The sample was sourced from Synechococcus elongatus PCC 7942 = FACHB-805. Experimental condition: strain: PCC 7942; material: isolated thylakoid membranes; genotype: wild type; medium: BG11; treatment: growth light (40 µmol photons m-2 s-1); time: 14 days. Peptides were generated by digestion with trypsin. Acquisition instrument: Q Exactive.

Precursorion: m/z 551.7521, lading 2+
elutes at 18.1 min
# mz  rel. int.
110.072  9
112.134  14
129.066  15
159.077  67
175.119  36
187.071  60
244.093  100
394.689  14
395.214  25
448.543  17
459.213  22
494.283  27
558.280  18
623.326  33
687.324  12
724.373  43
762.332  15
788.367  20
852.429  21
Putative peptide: DAGATEVHM[+15.9949]R
Confidence: 98%
Other contenders: none
Chemical formula: C43H71N15O17S
Calculated monoisotopic mass: 1101.4873 Da
Error: +2.1 ppm
Matched intensity: 92%
Cleavages seen: 7 of 9
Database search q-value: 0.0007
Protein: Amidophosphoribosyltransferase (purF, Q55038)
Protein's organism: Synechococcus elongatus
Neutral mass: 1101.490 Da
Order not fixed by the main ion series: D1-A2, H8-M9
Peak identities:
110.072: imm. H
129.066: internal AG
159.077: a(2)
175.119: y(1)
187.071: b(2)
244.093: b(3)
394.689: y(6)^2
395.214: y(3)-CH4SO
459.213: y(3)
494.283: y(4)-CH4SO
558.280: y(4)
623.326: y(5)-CH4SO
687.324: y(5)
724.373: y(6)-CH4SO
788.367: y(6)
852.429: y(8)-CH4SO